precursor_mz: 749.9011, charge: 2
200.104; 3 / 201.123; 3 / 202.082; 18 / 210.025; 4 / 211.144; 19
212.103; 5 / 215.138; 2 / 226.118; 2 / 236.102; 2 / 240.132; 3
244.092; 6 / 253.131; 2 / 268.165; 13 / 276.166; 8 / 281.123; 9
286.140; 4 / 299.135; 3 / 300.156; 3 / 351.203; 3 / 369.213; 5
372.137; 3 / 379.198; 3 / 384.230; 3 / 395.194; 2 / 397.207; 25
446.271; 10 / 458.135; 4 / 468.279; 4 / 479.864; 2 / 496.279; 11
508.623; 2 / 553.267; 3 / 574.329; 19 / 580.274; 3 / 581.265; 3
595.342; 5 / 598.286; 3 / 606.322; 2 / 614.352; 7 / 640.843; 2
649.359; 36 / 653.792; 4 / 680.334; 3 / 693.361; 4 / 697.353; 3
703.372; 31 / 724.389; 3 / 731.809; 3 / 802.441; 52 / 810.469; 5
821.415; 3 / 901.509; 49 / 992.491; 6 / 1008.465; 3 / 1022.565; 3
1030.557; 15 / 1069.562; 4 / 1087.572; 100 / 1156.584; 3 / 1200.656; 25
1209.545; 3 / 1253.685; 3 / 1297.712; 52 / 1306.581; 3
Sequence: [Carbamidomethyl]-GSPLGEVVEQGITR, tentative
Observed mass: 1497.788 Da
Labelled peaks:
276.166 → y2
446.271 → y4
574.329 → y5
703.372 → y6
802.441 → y7
901.509 → y8
1030.557 → y9
1087.572 → y10
1200.656 → y11
1297.712 → y12
649.359 → y12^2+
202.082 → b2
299.135 → b3
598.286 → b6
697.353 → b7
1069.562 → y10-18
640.843 → y12-17^2+
281.123 → b3-18
580.274 → b6-18
211.144 → int PL
215.138 → int IT
268.165 → int PLG
286.140 → int GEV
300.156 → int LGE
397.207 → int PLGE
496.279 → int PLGEV
595.342 → int PLGEVV

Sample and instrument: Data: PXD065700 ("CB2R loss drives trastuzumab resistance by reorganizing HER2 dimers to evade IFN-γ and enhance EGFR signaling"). The sample material stems from Homo sapiens. enzyme=trypsin. Spectra were acquired by HCD fragmentation; the instrument was Q Exactive.